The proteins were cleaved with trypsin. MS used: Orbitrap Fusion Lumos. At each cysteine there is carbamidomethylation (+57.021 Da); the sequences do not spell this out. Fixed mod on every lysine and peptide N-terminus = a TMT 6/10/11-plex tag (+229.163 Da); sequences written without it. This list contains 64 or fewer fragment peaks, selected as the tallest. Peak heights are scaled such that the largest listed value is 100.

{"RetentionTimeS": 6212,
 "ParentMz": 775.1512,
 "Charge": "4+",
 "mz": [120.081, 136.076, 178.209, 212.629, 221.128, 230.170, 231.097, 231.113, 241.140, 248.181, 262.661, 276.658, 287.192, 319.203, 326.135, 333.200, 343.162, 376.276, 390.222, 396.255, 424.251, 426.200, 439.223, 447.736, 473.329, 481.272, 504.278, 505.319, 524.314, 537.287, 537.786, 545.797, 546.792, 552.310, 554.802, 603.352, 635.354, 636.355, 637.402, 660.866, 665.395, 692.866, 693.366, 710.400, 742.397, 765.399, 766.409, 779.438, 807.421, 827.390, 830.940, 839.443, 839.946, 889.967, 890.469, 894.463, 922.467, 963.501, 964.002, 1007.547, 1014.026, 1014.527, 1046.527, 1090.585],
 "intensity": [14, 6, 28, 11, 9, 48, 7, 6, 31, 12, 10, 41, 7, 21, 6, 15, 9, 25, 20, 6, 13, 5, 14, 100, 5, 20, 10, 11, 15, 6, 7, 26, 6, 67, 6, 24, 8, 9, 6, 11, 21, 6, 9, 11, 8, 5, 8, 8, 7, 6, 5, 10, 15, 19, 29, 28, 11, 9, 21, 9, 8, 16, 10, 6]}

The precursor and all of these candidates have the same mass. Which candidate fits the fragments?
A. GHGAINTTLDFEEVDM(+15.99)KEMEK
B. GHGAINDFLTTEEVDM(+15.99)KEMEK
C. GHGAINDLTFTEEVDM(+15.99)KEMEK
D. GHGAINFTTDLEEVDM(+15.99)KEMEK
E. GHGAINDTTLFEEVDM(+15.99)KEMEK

The peptide is GHGAINDLTFTEEVDM(+15.99)KEMEK (C).

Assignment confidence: 0.98
Ions assigned:
- 376.28: y1
- 505.32: y2
- 636.36: y3
- 765.40: y4
- 635.35: y6++
- 692.87: y7++
- 742.40: y8++
- 287.19: b1
- 424.25: b2
- 212.63: b2++
- 481.27: b3
- 241.14: b3++
- 552.31: b4
- 276.66: b4++
- 665.40: b5
- 333.20: b5++
- 779.44: b6
- 390.22: b6++
- 894.46: b7
- 447.74: b7++
- 1007.55: b8
- 504.28: b8++
- 554.80: b9++
- 603.35: y6-CH4SO++
- 660.87: y7-CH4SO++
- 710.40: y8-CH4SO++
- 439.22: b7-NH3++
- 1090.59: b9-H2O
- 545.80: b9-H2O++
- 396.26: a2
- 524.31: a4
- 637.40: a5
- 231.10: int(TE)
- 343.16: int(IND)
- 120.08: imm. F
- 230.17: whole tag
- 693.37: y7++ isotope